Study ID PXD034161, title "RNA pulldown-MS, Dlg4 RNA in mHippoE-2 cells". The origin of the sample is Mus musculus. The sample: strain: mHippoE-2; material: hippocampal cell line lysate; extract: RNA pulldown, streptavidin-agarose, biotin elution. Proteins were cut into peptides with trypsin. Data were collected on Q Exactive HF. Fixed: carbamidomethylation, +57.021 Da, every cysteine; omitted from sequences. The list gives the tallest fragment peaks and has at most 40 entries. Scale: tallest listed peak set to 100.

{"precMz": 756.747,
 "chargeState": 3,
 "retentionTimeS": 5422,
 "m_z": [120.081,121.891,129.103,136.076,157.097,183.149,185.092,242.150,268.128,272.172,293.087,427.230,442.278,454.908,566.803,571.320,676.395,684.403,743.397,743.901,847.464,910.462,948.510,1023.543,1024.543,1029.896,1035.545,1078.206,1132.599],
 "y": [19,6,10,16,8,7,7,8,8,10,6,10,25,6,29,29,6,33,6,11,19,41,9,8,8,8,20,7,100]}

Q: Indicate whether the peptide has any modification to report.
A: No, there is none to report.

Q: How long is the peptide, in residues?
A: The peptide has 21 residues.

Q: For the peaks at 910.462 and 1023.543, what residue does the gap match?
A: Spacing 113.081 -> leucine or isoleucine (L/I), residue mass 113.084.

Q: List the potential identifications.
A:
  LQGQPISADLLPSTYIEGLPR (99%)

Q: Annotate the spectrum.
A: 136.076 [Imm-Y]; 157.097 [internal PS-28]; 185.092 [internal PS]; 242.150 [b2]; 272.172 [y2]; 427.230 [b4]; 442.278 [y4]; 566.803 [y10^2]; 571.320 [y5]; 684.403 [y6]; 847.464 [y7]; 910.462 [b9]; 948.510 [y8]; 1023.543 [b10]; 1024.543 [b10+i]; 1035.545 [y9]; 1132.599 [y10]

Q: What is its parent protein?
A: DNA polymerase eta (Polh, Q9JJN0), residues 132 to 152.

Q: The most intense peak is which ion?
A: The peak at m/z 1132.599 is assigned to y10, which represents the last 10 residues (PSTYIEGLPR), charge 1+.

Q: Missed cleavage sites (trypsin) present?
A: Count: 0.

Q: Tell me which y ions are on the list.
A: y2, y4, y5, y6, y7, y8, y9 and y10.